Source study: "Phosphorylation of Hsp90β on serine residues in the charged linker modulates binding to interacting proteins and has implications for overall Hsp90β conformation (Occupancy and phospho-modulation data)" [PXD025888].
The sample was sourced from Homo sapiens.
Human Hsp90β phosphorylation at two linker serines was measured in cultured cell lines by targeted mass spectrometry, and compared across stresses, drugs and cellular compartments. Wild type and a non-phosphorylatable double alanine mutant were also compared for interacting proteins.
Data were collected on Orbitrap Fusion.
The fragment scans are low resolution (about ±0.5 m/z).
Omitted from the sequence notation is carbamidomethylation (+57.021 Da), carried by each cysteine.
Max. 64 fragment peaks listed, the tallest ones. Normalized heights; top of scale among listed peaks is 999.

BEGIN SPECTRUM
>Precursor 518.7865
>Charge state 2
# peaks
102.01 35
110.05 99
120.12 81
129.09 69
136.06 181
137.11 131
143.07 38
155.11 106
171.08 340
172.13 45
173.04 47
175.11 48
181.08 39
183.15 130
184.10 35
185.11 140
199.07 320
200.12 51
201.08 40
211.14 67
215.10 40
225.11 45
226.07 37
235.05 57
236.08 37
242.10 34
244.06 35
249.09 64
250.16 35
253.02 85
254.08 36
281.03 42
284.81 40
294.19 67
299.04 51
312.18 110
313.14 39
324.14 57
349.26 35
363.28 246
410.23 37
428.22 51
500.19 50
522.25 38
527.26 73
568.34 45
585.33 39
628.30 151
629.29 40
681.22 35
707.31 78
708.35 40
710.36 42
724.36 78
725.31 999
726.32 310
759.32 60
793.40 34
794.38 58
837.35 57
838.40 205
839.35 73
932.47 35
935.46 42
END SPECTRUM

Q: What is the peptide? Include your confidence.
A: TPLPTVNER[Label:13C(6)15N(4)] (0.99)

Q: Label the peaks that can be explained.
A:
185.11 → y1
428.22 → y3
527.26 → y4
628.30 → y5
725.31 → y6
363.28 → y6^2
838.40 → y7
935.46 → y8
199.07 → b2
312.18 → b3
410.23 → y3-H2O
707.31 → y6-H2O
181.08 → b2-H2O
294.19 → b3-H2O
171.08 → a2
629.29 → y5 M+1
726.32 → y6 M+1
839.35 → y7 M+1

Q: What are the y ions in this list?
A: y1, y3, y4, y5, y6, y7 and y8.

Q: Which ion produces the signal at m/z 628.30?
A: m/z: 628.30 | Ion: y5 | Description: the last 5 residues (TVNER), charge 1+

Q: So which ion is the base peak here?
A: m/z 725.31 = y6; the last 6 residues (PTVNER), charge 1+.